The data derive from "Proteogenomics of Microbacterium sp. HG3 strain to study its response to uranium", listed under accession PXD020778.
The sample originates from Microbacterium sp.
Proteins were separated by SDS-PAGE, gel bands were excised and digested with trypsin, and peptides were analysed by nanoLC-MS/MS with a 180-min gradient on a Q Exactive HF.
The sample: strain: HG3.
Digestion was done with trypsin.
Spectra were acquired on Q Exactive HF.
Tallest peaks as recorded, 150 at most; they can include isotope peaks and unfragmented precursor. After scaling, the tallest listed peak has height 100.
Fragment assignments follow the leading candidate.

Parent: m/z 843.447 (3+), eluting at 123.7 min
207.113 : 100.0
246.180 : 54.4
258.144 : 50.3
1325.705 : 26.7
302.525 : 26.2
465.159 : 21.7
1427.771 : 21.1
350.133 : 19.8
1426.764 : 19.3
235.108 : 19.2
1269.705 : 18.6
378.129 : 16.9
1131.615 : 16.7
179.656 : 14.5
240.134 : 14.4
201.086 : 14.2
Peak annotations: 246.18 y2, 1131.62 y11, 1325.71 y13, 1426.76 y14, 258.14 b3, 240.13 b3-18, 201.09 AE internal, 207.11 SF-28 internal, 235.11 SF internal, 350.13 SFD internal, 378.13 FDD internal, 465.16 SFDD internal, 1427.77 y14 M+1
Proposed sequence: AVSFDDIVAALTGHTDTIAEAAIVK (0.60)